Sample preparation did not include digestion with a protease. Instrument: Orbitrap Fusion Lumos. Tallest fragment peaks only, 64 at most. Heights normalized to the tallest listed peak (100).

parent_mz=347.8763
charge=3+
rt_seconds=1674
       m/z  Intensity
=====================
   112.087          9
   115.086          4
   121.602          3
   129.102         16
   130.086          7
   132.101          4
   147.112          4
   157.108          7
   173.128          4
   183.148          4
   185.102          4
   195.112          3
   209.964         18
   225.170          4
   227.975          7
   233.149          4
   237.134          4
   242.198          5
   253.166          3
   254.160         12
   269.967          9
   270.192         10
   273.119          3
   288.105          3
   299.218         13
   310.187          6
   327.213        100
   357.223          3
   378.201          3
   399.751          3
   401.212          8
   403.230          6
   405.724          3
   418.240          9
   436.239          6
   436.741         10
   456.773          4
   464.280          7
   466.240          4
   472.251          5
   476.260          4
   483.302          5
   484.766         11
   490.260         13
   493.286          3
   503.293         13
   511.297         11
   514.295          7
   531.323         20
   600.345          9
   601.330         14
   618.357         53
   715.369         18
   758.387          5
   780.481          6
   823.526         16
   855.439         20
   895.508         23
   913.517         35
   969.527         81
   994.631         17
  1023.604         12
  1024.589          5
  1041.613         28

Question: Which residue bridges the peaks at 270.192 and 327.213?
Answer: The gap is 57.021, which matches glycine (G), residue mass 57.021.

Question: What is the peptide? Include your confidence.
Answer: RLGPSLRDK
Reliability: 99%
Competing matches: none in contention

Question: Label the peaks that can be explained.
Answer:
R-NH3 immonium 112.09
y1-H2O 129.10
y1-NH3 130.09
y1 147.11
a2 242.20
b2-NH3 253.17
b2 270.19
a3 299.22
b3-NH3 310.19
b3 327.21
int. SLR 357.22
y7-NH3 2+ 378.20
y3-NH3 401.21
y3 418.24
int. SLRD 472.25
a5 483.30
b5-H2O 493.29
b5 511.30
y4-NH3 514.30
y4 531.32
y5-H2O 600.35
y5-NH3 601.33
y5 618.36
b7 780.48
b8 895.51
prec 1041.61

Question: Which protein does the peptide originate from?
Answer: Peroxisome proliferator-activated receptor gamma coactivator-related protein 1 (PPRC1, Q5VV67), residues 68 to 76.

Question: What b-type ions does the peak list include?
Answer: b2, b3, b5, b7 and b8.

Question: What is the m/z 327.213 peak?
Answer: The peak at m/z 327.213 comes from b3, that is, the first 3 residues (RLG), charge 1+.

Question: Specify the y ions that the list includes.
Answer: y1, y3, y4 and y5.